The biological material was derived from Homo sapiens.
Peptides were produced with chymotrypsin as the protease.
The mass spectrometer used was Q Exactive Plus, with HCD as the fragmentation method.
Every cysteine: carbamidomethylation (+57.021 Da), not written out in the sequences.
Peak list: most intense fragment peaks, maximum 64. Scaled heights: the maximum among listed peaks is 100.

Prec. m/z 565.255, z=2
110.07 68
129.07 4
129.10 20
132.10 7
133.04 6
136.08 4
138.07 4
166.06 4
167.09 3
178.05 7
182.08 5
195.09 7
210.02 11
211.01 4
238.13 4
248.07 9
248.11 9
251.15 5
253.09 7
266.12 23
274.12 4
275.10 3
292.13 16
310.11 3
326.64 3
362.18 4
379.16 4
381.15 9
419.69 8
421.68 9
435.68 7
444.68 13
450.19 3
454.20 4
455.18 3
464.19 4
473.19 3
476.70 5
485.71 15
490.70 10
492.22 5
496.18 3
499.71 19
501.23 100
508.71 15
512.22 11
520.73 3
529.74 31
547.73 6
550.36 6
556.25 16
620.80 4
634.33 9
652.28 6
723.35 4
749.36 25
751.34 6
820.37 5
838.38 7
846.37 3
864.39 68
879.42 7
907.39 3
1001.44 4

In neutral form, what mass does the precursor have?
Using (m/z − 1.00728) × 2, the mass is 1128.495 Da.

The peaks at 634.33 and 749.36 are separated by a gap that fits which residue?
It works out to 115.03, which fits asparagine (N) with deamidation (residue mass 115.03).

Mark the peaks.
501.23 y8(2+), 864.39 y7, 110.07 imm H, 529.74 y9(2+), 749.36 y6, 266.12 b3, 499.71 b9(2+), 556.25 parent-H2O(2+), 292.13 y2, 490.70 b9-H2O(2+), 634.33 y5, 248.07 internal SC, 381.15 b4, 248.11 b3-H2O, 419.69 b8(2+), 838.38 b8, 132.10 y1, 253.09 internal HD, 195.09 internal GH, 751.34 b7, 652.28 b6, 133.04 imm C(cam), 820.37 b8-H2O, 492.22 y8-H2O(2+), 723.35 a7, 1001.44 y8, 274.12 y2-H2O, 379.16 y3, 238.13 a3, 129.07 b2, 326.64 b6(2+), 496.18 b5, 167.09 internal GH-CO, 846.37 y7-H2O, 310.11 internal GHD, 520.73 y9-H2O(2+)

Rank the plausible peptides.
1. AGHDN(deam)RVSCL - very high

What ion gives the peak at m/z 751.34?
At m/z 751.34: b7, corresponding to the first 7 residues (AGHDNRV), charge 1+.

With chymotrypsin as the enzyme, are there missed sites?
None present.